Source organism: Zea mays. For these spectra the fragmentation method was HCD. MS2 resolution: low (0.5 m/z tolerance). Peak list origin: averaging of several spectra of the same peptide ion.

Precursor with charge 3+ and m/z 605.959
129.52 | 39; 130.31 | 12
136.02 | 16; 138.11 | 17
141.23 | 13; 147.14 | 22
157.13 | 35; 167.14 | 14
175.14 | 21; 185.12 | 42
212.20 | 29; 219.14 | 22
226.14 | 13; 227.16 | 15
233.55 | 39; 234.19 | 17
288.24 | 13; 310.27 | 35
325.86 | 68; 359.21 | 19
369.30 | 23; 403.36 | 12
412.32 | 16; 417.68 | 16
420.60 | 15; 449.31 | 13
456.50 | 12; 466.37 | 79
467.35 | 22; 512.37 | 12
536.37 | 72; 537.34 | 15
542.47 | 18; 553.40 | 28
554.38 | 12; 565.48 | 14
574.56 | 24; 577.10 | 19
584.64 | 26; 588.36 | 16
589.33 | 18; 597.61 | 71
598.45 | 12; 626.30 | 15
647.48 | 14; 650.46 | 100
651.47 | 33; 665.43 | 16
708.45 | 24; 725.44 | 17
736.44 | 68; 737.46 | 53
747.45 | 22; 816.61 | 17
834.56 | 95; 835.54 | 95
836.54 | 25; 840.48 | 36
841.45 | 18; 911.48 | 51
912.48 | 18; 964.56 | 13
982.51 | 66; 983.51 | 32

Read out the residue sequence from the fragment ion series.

For precursor m/z 605.959 and charge 3+: neutral mass 1814.855 Da.

We read the y series from the C-terminus, starting from water plus a proton (19.018):
y1 175.14: +156.12 = R
y3 369.30: +194.16 = a gap, perhaps G + H, or P + P
y4 466.37: +97.07 = P
y5 553.40: +87.03 = S
y6 650.46: +97.06 = P
y7 737.46: +87.00 = S
y8 834.56: +97.10 = P
Whole peptide (MH+) minus the last y ion: 981.30 = an unread stretch

b ions: N-terminus first, starting mass one proton (1.007):
b? 626.30: +625.29 = an unread stretch
b? 725.44: +99.14 = V
b? 840.48: +115.04 = D
b? 911.48: +71.00 = A
b? 982.51: +71.03 = A

Partial sequence: <625.29>VDAAPSPSP<194.16>R.

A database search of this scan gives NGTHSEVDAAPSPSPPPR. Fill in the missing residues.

NGTHSE accounts for the 625.29 gap (calc. 625.246).
PP accounts for the 194.16 gap (calc. 194.106).
Its calculated mass is 1814.855 Da, and the precursor gives 1814.855.

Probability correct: 99%
Fragment ions: 157.13 y1-H2O; 175.14 y1; 325.86 y6²⁺; 369.30 y3; 449.31 y4-NH3; 456.50 b9²⁺; 466.37 y4; 467.35 y4+i; 536.37 y5-NH3; 537.34 y5-NH3+i; 553.40 y5; 554.38 y5+i; 626.30 b6; 650.46 y6; 651.47 y6+i; 725.44 b7; 737.46 y7; 834.56 y8; 840.48 b8; 841.45 b8+i; 911.48 b9; 912.48 b9+i; 982.51 b10; 983.51 b10+i